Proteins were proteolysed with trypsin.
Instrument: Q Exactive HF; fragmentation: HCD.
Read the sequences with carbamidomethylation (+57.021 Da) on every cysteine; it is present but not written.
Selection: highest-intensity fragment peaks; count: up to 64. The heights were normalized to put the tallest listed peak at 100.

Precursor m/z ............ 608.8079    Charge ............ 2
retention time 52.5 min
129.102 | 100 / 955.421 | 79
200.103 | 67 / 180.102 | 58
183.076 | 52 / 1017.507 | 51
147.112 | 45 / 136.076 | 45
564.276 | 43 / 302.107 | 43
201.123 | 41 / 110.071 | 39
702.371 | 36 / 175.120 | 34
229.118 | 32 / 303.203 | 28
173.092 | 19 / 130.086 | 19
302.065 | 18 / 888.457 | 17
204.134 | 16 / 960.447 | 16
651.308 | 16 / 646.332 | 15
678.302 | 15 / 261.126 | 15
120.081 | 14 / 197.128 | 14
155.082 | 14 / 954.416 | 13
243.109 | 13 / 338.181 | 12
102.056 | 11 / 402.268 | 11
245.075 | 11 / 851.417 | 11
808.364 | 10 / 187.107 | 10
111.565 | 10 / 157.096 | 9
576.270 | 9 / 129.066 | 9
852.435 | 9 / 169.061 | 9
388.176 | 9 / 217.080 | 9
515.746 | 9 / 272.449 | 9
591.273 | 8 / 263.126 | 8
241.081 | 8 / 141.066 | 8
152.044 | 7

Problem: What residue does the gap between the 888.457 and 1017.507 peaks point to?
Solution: The interval measures 129.050 and matches glutamate (E), residue mass 129.043.

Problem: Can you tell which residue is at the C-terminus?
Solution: K, lysine.

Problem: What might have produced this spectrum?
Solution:
- AQEELDEVVGK (prob. 99%)

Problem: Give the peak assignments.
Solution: 102.056 is imm. E | 129.102 is y1-H2O | 130.086 is y1-NH3 | 147.112 is y1 | 183.076 is b2-NH3 | 187.107 is y2-NH3 | 200.103 is b2 | 204.134 is y2 | 303.203 is y3 | 402.268 is y4 | 564.276 is y10-H2O²⁺ | 646.332 is y6 | 888.457 is y8 | 1017.507 is y9

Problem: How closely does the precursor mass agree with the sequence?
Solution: Since the calculated m/z is 608.8064, the error works out to +2.4 ppm.

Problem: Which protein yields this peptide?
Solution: (thale cress) hypothetical protein (AT9943_LOCUS15366, A0A7G2EWN6), residues 340 to 350 (not unique: other genes encoding it, 2).